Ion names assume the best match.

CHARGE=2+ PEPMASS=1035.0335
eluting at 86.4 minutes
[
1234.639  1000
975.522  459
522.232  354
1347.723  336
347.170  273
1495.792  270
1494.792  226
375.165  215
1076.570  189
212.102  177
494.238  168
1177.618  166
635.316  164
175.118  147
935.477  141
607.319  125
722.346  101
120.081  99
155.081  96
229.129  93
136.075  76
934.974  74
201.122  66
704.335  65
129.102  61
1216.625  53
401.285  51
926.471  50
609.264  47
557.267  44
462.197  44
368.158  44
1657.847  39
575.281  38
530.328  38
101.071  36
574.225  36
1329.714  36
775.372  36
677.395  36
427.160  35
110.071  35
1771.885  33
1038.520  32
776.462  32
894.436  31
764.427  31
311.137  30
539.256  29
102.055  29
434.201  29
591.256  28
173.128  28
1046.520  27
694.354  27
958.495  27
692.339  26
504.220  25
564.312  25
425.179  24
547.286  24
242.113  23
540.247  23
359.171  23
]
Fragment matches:
175.118,y(1) +R
401.285,y(3) +LI
530.328,y(4) +E
677.395,y(5) +F
764.427,y(6) +S
975.522,y(8) +PN
1076.570,y(9) +T
1177.618,y(10) +T
1234.639,y(11) +G
1347.723,y(12) +I
1494.792,y(13) +F
1657.847,y(14) +Y
1771.885,y(16) +GG
934.974,y(17)^2 +P
201.122,b(2) +LS
575.281,b(6)
722.346,b(7) +F
958.495,y(8)-NH3
1216.625,y(11)-H2O
1329.714,y(12)-H2O
926.471,y(17)-NH3^2
557.267,b(6)-H2O
704.335,b(7)-H2O
173.128,a(2)
547.286,a(6)
694.354,a(7)
155.081,int(PG)
212.102,int(PN)
242.113,int(SPG)
311.137,int(YF)
368.158,int(GYF)
375.165,int(PGGY)
425.179,int(GGYF)
522.232,int(PGGYF)
635.316,int(PGGYFI)
102.055,immonium E
120.081,immonium F
136.075,immonium Y
935.477,y(17)^2 13C
1495.792,y(13) 13C
Leading candidate: LSPGGYFIGTTPNSFELIR 99%
Calculated mass: 2068.0629 Da | Precursor error: -5.1 ppm | Matched intensity: 80% | Backbone bonds with an ion: 14 of 18 | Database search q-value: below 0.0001 | Protein match: mRNA cap guanine-N(7) methyltransferase (RNMT, O43148) | Location: 308-326 | Organism: Homo sapiens | Order taken from the database: L1-S2, P12-N13

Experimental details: Organism: Homo sapiens. Sample conditions: strain: HEK293T; material: cells, streptavidin pull-down of biotinylated proteins; treatment: biotin; dose: 500 µM biotin; time: 3 h biotin labelling; medium: DMEM with 10% fetal bovine serum. Peptides were generated by digestion with trypsin. MS2 spectra: HCD, acquired on LTQ Orbitrap Velos.